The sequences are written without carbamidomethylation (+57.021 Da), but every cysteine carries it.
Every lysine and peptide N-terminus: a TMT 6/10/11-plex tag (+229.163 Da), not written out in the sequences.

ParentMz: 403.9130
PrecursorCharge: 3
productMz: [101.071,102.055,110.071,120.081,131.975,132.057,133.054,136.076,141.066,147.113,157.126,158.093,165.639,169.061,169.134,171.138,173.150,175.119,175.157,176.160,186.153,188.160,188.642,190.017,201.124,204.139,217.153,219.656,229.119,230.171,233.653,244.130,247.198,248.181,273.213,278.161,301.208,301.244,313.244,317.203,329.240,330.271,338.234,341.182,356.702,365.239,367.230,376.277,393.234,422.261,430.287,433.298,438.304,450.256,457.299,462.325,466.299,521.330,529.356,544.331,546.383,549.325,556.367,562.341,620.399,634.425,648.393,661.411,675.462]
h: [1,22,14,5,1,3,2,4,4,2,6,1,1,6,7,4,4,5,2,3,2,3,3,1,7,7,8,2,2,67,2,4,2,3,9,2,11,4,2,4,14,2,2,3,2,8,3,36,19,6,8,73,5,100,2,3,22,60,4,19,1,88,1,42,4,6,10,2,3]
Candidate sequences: {"YGVVEGK": 0.98}
Elemental formula: C50[13C]8H94N10[15N]2O15
Error: +0.1 ppm
Share of listed intensity explained: 73%
Backbone bonds with an ion: 6 of 6
Observed mass: 1208.717 Da
Stretches of unproven order: none
Assigned peaks: 102.06: immonium E; 136.08: immonium Y; 188.64: y1++; 201.12: int. VE-CO; 217.15: y2++; 229.12: int. VE; 230.17: cleaved tag; 365.24: a1+; 376.28: y1+; 393.23: b1+; 422.26: a2+; 433.30: y2+; 450.26: b2+; 521.33: a3+; 544.33: y3-H2O+; 549.33: b3+; 562.34: y3+; 620.40: a4+; 648.39: b4+; 661.41: y4+

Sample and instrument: Sampled organism(s): Homo sapiens. Recorded for this sample: strain: iPSC line with NKX2-1 GFP and SFTPC tdTomato reporters; material: iPSC-derived alveolar epithelial type 2 cells; genotype: doxycycline-inducible KRAS G12D in AAVS1; extract: whole proteome; tmt mix: doxycycline vs vehicle. Protein cleavage by trypsin. Run on Q Exactive HF-X. Where isotope peaks gave a fragment's charge, it was converted to its singly charged m/z.